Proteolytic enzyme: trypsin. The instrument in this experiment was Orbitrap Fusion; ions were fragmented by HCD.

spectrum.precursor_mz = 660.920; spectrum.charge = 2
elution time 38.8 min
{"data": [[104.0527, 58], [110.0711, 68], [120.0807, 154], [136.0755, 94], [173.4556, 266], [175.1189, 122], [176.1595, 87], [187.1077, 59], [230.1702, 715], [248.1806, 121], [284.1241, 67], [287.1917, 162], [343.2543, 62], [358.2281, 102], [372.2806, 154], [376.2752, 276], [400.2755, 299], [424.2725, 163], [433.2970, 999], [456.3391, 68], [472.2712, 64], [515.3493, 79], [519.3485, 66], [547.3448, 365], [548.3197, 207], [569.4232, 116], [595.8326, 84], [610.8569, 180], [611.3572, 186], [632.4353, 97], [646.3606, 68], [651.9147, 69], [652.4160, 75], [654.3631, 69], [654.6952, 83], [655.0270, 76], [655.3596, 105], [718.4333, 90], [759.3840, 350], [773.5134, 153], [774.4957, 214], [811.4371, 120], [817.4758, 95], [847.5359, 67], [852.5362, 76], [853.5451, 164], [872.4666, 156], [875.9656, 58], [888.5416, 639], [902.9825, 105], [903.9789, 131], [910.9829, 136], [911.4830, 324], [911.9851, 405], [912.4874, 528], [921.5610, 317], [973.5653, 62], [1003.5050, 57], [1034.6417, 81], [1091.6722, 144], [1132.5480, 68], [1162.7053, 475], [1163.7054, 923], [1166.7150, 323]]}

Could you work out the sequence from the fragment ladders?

The precursor, m/z 660.920 with charge state 2+, has neutral mass 1319.825 Da.

Reading the y ions from the C-terminus, with water plus a proton (19.018) as the start:
y1 376.2752: +357.2574 = K(+229.16)
y2 433.2970: +57.0218 = G
y3 548.3197: +115.0227 = D
y5 774.4957: +226.1760 = a mass that would fit L/I + L/I
y6 921.5610: +147.0653 = F
y7 1034.6417: +113.0807 = L/I
Mass difference, last y ion to MH+: 286.19 = G with the terminal +229.16

The b ions, taken from the N-terminus, build up from a proton (1.007):
b1 287.1917: +286.1844 = G with the terminal +229.16
b2 400.2755: +113.0838 = L/I
b3 547.3448: +147.0693 = F
b5 773.5134: +226.1686 = a mass that would fit L/I + L/I
b6 888.5416: +115.0282 = D
Subtract the last b ion from the whole peptide (MH+, less water): 414.28 = a gap that fits G + K(+229.16) (order open)

What the steps support is [+229.1629]-GLF{226.1686}DGK[+229.1629]; they leave the rest open. L is written for L/I.

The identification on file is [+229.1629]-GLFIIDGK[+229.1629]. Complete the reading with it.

The gap of 226.1686 is II, calculated 226.168.
The whole peptide comes to 1319.822 Da, against 1319.825 measured.

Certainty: confident, 99%
Identified fragments: 376.2752 [y1 +K[+229.1629]]; 433.2970 [y2 +G]; 548.3197 [y3 +D]; 774.4957 [y5 +II]; 921.5610 [y6 +F]; 1034.6417 [y7 +L]; 287.1917 [b1 +[+229.1629]-G]; 400.2755 [b2 +L]; 547.3448 [b3 +F]; 773.5134 [b5 +II]; 888.5416 [b6 +D]; 372.2806 [a2]; 519.3485 [a3]; 651.9147 [p-H2O++]; 120.0807 [immonium F]; 230.1702 [whole tag]; 652.4160 [p-H2O++ isotope]